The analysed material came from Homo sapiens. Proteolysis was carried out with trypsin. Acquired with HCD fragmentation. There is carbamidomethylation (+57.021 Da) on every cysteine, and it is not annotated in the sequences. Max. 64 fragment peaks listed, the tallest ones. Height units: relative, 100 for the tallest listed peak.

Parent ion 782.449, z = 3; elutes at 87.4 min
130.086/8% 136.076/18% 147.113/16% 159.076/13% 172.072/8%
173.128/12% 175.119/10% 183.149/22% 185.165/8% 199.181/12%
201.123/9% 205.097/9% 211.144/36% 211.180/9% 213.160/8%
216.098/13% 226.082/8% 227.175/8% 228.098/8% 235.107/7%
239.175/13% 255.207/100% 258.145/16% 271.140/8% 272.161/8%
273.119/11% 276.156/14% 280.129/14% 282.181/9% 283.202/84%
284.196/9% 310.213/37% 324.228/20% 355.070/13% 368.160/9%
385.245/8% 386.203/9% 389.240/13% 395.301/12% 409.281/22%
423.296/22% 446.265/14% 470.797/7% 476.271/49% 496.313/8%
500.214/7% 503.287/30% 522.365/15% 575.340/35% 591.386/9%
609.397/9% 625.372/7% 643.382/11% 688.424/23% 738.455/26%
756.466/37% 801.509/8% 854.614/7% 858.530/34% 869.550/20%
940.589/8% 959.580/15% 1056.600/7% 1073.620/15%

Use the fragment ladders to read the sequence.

Given a precursor m/z of 782.449 and a charge of 3+, the neutral mass equals 2344.325 Da.

y ions read from the C-terminal end; the starting point is water plus a proton (19.018):
y1 147.113: +128.095 = K
y2 276.156: +129.043 = E
y3 389.240: +113.084 = L/I
y4 476.271: +87.031 = S
y5 575.340: +99.069 = V
y6 688.424: +113.084 = L/I
y7 801.509: +113.085 = L/I
y8 858.530: +57.021 = G
y9 959.580: +101.050 = T
y10 1073.620: +114.040 = N
Last y ion to whole peptide (MH+): 1271.71 = an unassigned stretch

The b ions, taken from the N-terminus, build up from a proton (1.007):
b2 211.144: +210.137 = a mass that would fit L/I + P
b3 324.228: +113.084 = L/I
b4 423.296: +99.068 = V
b5 522.365: +99.069 = V
b6 609.397: +87.032 = S
b7 756.466: +147.069 = F
b8 869.550: +113.084 = L/I
b9 940.589: +71.039 = A

The complement of y 1073.620 lies 332.13 from b 940.589: an unassigned stretch

The steps fix (210.137 Da)LVVSFLA(332.13 Da)NTGLLVSLEK, where a mass stands for residues that they leave open. Each L may be isoleucine.

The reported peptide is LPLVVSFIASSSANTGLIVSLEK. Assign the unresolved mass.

210.137 Da is LP, whose residues add up to 210.137.
332.13 Da is SSSA, whose residues add up to 332.133.
The peptide's calculated mass is 2344.325 Da.

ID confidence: confident
Ions assigned:
130.086 → y1-17
147.113 → y1
159.076 → int(AS)
173.128 → int(SL-28)
183.149 → a2
185.165 → int(LV-28)
199.181 → int(LI-28)
201.123 → int(SL)
211.144 → b2
213.160 → int(LV)
216.098 → int(NT)
227.175 → int(LI)
235.107 → int(SF)
258.145 → y2-18
272.161 → int(IAS)
273.119 → int(SAN)
276.156 → y2
284.196 → int(GLI)
310.213 → int(PLV)
324.228 → b3
385.245 → int(TGLI)
386.203 → int(NTGL)
389.240 → y3
395.301 → a4
409.281 → int(PLVV)
423.296 → b4
476.271 → y4
496.313 → int(PLVVS)
522.365 → b5
575.340 → y5
591.386 → b6-18
609.397 → b6
643.382 → int(PLVVSF)
688.424 → y6
738.455 → b7-18
756.466 → b7
801.509 → y7
858.530 → y8
869.550 → b8
940.589 → b9
959.580 → y9
1056.600 → y10-17
1073.620 → y10